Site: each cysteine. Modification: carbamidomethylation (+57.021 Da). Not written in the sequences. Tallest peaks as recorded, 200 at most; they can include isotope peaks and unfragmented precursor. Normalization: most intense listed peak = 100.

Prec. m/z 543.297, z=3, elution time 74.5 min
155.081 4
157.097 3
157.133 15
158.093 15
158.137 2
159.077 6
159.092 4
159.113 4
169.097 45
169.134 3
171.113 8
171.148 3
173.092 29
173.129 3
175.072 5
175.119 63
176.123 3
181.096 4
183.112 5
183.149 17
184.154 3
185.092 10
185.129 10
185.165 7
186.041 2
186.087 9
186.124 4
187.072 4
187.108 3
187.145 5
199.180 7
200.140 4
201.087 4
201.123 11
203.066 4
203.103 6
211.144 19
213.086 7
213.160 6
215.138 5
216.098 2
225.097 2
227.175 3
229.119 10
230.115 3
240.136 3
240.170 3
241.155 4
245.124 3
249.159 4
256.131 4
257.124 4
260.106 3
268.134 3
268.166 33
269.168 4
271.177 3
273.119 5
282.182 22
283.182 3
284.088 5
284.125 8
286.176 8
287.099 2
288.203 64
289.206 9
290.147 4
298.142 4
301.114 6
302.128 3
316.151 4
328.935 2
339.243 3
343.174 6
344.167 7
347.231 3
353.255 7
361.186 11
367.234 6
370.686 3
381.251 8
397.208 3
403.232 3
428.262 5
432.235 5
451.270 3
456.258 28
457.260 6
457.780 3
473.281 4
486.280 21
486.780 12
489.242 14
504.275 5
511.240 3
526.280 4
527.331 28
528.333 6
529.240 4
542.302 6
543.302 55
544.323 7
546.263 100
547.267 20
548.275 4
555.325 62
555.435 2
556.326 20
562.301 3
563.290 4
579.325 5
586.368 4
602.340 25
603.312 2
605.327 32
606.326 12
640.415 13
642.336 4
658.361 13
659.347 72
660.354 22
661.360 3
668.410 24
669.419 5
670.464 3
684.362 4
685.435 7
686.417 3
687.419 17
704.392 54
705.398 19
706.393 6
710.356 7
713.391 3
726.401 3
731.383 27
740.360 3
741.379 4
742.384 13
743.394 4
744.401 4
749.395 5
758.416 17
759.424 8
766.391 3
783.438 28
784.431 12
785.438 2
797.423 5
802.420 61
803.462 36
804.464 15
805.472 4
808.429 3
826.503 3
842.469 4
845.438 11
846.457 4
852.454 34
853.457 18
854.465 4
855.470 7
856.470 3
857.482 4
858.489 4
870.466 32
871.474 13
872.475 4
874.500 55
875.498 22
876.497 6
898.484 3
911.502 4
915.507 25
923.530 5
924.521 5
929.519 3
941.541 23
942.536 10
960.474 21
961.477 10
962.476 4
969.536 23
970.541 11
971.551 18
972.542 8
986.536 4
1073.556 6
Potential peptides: {"RGELVLN(deam)SVLGQADR": 0.99}
Share of listed intensity explained: 39%; Cleavages seen: 12 of 14; From protein: Beta-lactamase family protein (Rmet_5786, Q1LB31); Organism: Cupriavidus metallidurans
Fragment annotation:
546.26,y5
659.35,y6
175.12,y1
555.33,b5
852.45,b8-18
870.47,b8
527.33,a5
456.26,b4
783.44,b7
668.41,b6
969.54,b9
941.54,a9
660.35,y6 isotope
960.47,y9
556.33,b5 isotope
547.27,y5 isotope
853.46,b8-18 isotope
758.42,y7
158.09,y1-17
489.24,y4
640.42,a6
871.47,b8 isotope
361.19,y3
970.54,b9 isotope
961.48,y9 isotope
942.54,a9 isotope
759.42,y7 isotope
343.17,b3
1073.56,y10
528.33,a5 isotope
457.26,b4 isotope
669.42,b6 isotope
428.26,a4
273.12,y2-17
872.48,b8 2nd isotope
298.14,internal LN(deam)S-18
548.28,y5 2nd isotope
854.47,b8-18 2nd isotope
529.24,y5-17
842.47,a8
962.48,y9 2nd isotope
181.10,y3^2
257.12,internal GQA
290.15,y2
316.15,internal LN(deam)S
661.36,y6 2nd isotope
245.12,y4^2
176.12,y1 isotope

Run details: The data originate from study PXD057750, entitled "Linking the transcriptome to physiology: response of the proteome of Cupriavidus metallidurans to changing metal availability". Origin (species): Cupriavidus metallidurans CH34. Conditions of this sample: medium: Tris-buffered mineral salt medium with sodium gluconate. enzyme=trypsin. Note that the data were acquired on Orbitrap Exploris 480 with HCD fragmentation.